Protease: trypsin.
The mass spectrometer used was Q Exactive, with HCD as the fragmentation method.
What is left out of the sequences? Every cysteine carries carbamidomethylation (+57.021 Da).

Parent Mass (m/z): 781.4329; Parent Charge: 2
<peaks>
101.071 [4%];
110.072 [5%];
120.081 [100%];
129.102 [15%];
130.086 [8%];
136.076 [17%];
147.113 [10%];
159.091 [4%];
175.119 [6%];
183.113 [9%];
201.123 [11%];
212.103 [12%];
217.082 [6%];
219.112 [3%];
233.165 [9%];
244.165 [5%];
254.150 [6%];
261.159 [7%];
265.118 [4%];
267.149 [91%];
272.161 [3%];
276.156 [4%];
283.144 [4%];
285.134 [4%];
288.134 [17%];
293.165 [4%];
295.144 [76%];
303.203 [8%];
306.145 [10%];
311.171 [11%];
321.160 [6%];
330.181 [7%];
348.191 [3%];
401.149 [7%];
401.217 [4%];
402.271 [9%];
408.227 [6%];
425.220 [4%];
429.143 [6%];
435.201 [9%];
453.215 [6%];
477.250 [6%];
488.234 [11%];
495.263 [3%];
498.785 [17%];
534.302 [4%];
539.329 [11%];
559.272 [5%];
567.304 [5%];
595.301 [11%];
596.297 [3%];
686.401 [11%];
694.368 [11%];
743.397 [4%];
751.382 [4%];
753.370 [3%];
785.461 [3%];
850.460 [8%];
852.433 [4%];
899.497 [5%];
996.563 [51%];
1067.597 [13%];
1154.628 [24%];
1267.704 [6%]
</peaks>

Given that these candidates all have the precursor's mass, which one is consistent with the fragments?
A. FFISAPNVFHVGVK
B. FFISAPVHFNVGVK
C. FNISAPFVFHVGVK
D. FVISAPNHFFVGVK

Answer: A (FFISAPNVFHVGVK). b and y ions matched: 15 for A, 13 for B, 6 for C and 3 for D.

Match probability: 99%
Interpreted peaks: 110.07: imm H; 120.08: imm F; 129.10: y1-H2O; 130.09: y1-NH3; 147.11: y1; 183.11: internal-IS-H2O; 201.12: internal-IS; 212.10: internal-PN; 233.17: internal-FI-CO; 254.15: internal-ISA-H2O; 261.16: internal-FI; 267.15: a2; 272.16: internal-ISA; 285.13: internal-FH; 295.14: b2; 303.20: y3; 311.17: internal-PNV; 330.18: internal-FIS-H2O; 348.19: internal-FIS; 402.27: y4; 408.23: b3; 477.25: b4-H2O; 495.26: b4; 498.79: y9^2; 534.30: y10^2; 539.33: y5; 595.30: internal-PNVFH; 686.40: y6; 694.37: internal-PNVFHV; 785.46: y7; 996.56: y9; 1067.60: y10; 1154.63: y11; 1267.70: y12